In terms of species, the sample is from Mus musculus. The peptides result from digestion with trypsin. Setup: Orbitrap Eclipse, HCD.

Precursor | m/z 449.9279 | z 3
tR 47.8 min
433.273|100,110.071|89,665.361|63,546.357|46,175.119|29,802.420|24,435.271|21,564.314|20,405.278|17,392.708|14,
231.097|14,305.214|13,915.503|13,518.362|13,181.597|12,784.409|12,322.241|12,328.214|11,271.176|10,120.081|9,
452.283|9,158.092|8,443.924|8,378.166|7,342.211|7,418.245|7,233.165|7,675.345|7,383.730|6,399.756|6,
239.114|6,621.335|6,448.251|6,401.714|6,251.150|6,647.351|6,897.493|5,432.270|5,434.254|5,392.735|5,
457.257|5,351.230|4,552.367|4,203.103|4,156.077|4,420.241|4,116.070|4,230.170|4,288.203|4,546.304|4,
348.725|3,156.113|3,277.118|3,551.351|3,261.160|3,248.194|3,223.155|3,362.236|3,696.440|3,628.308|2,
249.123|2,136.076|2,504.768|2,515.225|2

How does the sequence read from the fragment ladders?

With a charge of 3+, the precursor at m/z 449.9279 amounts to 1346.762 Da as a neutral molecule.

y ladder, starting at 19.018 for water plus a proton, read from the C-terminus:
y1 175.119: +156.101 = R
y2 288.203: +113.084 = L/I
y3 435.271: +147.068 = F
y4 564.314: +129.043 = E
y5 665.361: +101.047 = T
y6 802.420: +137.059 = H
y7 915.503: +113.083 = L/I
Intact peptide (MH+) less the final y ion: 432.27 = Q with the terminal +304.21

Start at 1.007 (a proton) and follow the b series from the N-terminus:
b1 433.273: +432.266 = Q with the terminal +304.21
b2 546.357: +113.084 = L/I

Calculated mass 1346.763 Da; matched peptide [TMTpro]-QLHTEFLR. Caveat: nothing in these steps tells L from I.

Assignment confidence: very strong, 99%
Fragment ions:
433.273  b1
110.071  immonium H
665.361  y5
546.357  b2
175.119  y1
802.420  y6
435.271  y3
564.314  y4
405.278  a1
392.708  y6-H2O++
231.097  internal TE
305.214  whole tag
915.503  y7
518.362  a2
784.409  y6-H2O
271.176  y2-NH3
120.081  immonium F
158.092  y1-NH3
443.924  prec-H2O+++
378.166  internal TEF
342.211  b3++
418.245  y3-NH3
233.165  internal FL-CO
383.730  b4-H2O++
239.114  internal HT
448.251  b5-H2O++
401.714  y6++
251.150  internal LH
647.351  y5-H2O
897.493  y7-H2O
392.735  b4++
457.257  b5++
203.103  internal TE-CO
288.203  y2
546.304  y4-H2O
277.118  internal EF
261.160  internal FL
223.155  internal LH-CO
249.123  internal EF-CO
515.225  internal HTEF